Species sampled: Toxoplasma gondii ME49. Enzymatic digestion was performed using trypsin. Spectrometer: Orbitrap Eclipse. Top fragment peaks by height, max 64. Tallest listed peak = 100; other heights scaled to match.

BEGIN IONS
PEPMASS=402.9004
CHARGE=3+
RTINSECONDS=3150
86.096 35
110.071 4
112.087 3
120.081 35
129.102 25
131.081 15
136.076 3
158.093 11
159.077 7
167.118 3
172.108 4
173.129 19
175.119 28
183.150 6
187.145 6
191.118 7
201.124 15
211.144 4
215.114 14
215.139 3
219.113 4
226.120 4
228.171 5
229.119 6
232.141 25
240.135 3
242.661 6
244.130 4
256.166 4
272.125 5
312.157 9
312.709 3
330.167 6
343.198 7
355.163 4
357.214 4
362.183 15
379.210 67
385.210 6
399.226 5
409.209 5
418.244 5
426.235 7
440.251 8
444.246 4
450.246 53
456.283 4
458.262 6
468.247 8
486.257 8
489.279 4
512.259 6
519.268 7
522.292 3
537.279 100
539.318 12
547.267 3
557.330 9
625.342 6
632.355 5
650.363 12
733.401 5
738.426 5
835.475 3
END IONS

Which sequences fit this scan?
* VKDLTLSAFGR [98%]

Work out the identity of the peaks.
537.279 [y5], 379.210 [y3], 450.246 [y4], 86.096 [immonium L/I], 120.081 [immonium F], 175.119 [y1], 232.141 [y2], 362.183 [y3-17], 131.081 [internal SA-28], 215.114 [y2-17], 650.363 [y6], 539.318 [b5-18], 158.093 [y1-17], 557.330 [b5], 312.157 [internal DLT-18], 519.268 [y5-18], 343.198 [b3], 159.077 [internal SA], 191.118 [internal AF-28], 458.262 [internal KDLT], 187.145 [internal LT-28], 330.167 [internal DLT], 229.119 [internal DL], 733.401 [y7-18], 632.355 [y6-18], 228.171 [b2], 211.144 [b2-17], 357.214 [internal KDL], 219.113 [internal AF], 456.283 [b4], 244.130 [internal KD], 112.087 [immonium R-17], 215.139 [internal LT]
Likely also present: SLVAPLLHAER, 3+, precursor 402.57. Ions: 201.124 [b2], 512.259 [y4], 625.342 [y5], 738.426 [y6], 835.475 [y7]